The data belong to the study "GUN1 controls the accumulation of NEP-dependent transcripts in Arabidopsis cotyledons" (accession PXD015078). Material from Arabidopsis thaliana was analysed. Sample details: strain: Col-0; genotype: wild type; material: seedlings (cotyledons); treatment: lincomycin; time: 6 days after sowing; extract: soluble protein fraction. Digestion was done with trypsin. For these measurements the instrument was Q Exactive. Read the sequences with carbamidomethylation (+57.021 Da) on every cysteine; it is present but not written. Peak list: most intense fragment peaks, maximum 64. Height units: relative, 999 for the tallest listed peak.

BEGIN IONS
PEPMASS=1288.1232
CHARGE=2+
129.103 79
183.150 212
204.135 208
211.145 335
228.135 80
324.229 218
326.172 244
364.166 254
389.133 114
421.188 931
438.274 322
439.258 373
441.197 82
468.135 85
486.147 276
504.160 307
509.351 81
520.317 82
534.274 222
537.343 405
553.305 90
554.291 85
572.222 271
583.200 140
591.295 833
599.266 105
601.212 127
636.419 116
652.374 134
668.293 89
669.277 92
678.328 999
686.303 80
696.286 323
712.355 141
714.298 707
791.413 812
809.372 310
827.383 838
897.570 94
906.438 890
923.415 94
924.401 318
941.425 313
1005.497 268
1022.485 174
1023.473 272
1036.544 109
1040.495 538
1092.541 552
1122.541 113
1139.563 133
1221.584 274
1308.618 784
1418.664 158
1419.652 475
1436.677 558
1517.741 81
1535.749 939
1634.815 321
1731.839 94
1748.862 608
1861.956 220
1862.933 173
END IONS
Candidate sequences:
- DGTDDPLLNVVQSESVDLSGLGCGK	almost certain
Molecular formula: C106H175N29O43S
Mass error: +7.7 ppm
Intensity explained: 90%
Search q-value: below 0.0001
Residues whose order the peaks leave open: D1-D4, S15-V16, G24-K25
Labelled peaks: 129.10: y1-H2O, 183.15: int PL-CO, 204.14: y2, 211.15: int PL, 228.14: int LN, 324.23: int PLL, 326.17: int DPL, 364.17: y3, 389.13: b4, 421.19: y4, 438.27: int PLLN, 439.26: int DPLL, 441.20: int DDPL, 486.15: b5-H2O, 504.16: b5, 534.27: y5, 537.34: int PLLNV, 583.20: b6-H2O, 591.30: y6, 601.21: b6, 678.33: y7, 686.30: a7, 696.29: b7-H2O, 714.30: b7, 791.41: y8, 809.37: b8-H2O, 827.38: b8, 906.44: y9, 923.42: b9-H2O, 924.40: b9-NH3, 941.43: b9, 1022.49: b10-H2O, 1023.47: b10-NH3, 1036.54: y20^2, 1040.50: b10, 1092.54: y11, 1122.54: b11-NH3, 1139.56: b11, 1221.58: y12, 1308.62: y13, 1418.66: y14-H2O, 1419.65: y14-NH3, 1436.68: y14, 1517.74: y15-H2O, 1535.75: y15, 1634.82: y16, 1731.84: y17-NH3, 1748.86: y17, 1861.96: y18